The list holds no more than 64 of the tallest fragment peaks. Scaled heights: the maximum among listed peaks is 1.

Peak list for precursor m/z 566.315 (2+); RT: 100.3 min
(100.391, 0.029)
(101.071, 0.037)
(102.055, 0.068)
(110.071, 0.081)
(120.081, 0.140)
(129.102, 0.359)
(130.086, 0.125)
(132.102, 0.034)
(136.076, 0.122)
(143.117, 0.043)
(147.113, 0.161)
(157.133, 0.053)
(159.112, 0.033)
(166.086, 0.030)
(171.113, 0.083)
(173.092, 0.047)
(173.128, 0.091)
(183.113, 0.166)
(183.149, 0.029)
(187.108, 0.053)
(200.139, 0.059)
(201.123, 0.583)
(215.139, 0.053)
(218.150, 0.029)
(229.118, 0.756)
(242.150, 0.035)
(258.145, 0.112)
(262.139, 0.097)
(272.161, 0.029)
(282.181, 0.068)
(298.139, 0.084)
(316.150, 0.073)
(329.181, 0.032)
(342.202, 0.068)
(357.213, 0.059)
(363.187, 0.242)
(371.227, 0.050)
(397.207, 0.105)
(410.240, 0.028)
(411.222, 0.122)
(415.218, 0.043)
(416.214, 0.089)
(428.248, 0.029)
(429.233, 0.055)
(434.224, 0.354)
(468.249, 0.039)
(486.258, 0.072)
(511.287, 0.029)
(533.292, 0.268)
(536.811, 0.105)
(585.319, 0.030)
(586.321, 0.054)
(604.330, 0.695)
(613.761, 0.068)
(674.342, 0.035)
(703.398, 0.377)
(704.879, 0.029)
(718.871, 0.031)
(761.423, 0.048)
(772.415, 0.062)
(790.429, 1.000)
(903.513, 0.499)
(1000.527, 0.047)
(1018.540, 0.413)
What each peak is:
147.113	y1
262.139	y2
363.187	y3
434.224	y4
533.292	y5
604.330	y6
703.398	y7
790.429	y8
903.513	y9
1018.540	y10
229.118	b2
342.202	b3
429.233	b4
129.102	y1-H2O
130.086	y1-NH3
416.214	y4-H2O
258.145	y5-H2O(2+)
586.321	y6-H2O
772.415	y8-H2O
1000.527	y10-H2O
411.222	b4-H2O
201.123	a2
143.117	internal VA-CO
159.112	internal SV-CO
171.113	internal VA
173.092	internal AT
187.108	internal SV
242.150	internal AVA
272.161	internal VAT
298.139	internal DIS-H2O
316.150	internal DIS
357.213	internal SVAV
371.227	internal ISVA
415.218	internal DISV
Match: IDISVAVATDK
Probability correct: 99%
Calculated mass: 1130.6183 Da
Matched intensity: 80%
Protein match: Pyruvate dehydrogenase protein X component, mitochondrial (PDHX, O00330)
Protein positions: 361-371
Organism: Homo sapiens
Measured neutral mass: 1130.615 Da
Order not fixed by the main ion series: none

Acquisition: Organism(s): Homo sapiens. Experimental condition: material: brain; extract: sarkosyl-insoluble fraction; method: label-free LC-MS/MS, Q Exactive Plus. The proteins had been digested by trypsin. Fragmentation method: HCD.